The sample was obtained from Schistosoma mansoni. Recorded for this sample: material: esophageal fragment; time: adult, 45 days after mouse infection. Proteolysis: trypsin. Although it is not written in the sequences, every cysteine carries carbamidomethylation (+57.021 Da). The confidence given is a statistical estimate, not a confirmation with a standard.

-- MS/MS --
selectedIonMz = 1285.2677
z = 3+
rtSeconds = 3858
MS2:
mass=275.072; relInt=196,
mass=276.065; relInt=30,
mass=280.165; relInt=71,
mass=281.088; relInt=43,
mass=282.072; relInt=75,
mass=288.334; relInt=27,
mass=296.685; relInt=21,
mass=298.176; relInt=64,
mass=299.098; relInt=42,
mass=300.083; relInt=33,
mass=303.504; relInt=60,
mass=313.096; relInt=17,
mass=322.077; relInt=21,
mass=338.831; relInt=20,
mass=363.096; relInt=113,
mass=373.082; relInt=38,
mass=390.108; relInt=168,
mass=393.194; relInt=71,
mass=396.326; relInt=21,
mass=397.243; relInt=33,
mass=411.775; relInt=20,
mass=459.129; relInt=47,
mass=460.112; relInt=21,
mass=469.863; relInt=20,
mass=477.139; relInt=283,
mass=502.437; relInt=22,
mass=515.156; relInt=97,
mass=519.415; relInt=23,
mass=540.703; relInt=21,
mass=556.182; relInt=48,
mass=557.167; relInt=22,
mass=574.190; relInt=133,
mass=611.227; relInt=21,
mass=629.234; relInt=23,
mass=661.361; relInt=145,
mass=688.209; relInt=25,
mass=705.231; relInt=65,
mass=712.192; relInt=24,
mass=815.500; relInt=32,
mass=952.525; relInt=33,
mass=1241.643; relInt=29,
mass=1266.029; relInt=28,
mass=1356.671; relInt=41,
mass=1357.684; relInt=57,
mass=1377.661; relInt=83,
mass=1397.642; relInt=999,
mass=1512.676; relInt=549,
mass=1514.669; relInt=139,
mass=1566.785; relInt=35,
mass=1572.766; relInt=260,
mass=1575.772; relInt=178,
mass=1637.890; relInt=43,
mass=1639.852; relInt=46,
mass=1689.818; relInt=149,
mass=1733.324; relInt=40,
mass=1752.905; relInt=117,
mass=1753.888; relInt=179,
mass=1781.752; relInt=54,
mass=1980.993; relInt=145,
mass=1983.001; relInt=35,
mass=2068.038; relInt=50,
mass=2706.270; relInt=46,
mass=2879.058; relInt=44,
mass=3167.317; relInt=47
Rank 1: NCDSPMPTVVSTLTISNVRPGDDGIYNCEGLSGATR
Certainty: tentative, 60%
Competing matches: nothing close
Neutral mass: 3852.781 Da
Peak annotations: 1397.642 y13 | 1512.676 y14 | 477.139 b4 | 390.108 b3 | 661.361 y7 | 574.190 b5 | 363.096 int. CDS | 280.165 int. PTV-H2O | 705.231 b6 | 298.176 int. PTV | 1781.752 y17 | 556.182 b5-H2O | 459.129 b4-H2O | 373.082 b3-NH3 | 397.243 int. PTVV | 276.065 int. CD | 688.209 b6-NH3 | 557.167 b5-NH3 | 460.112 b4-NH3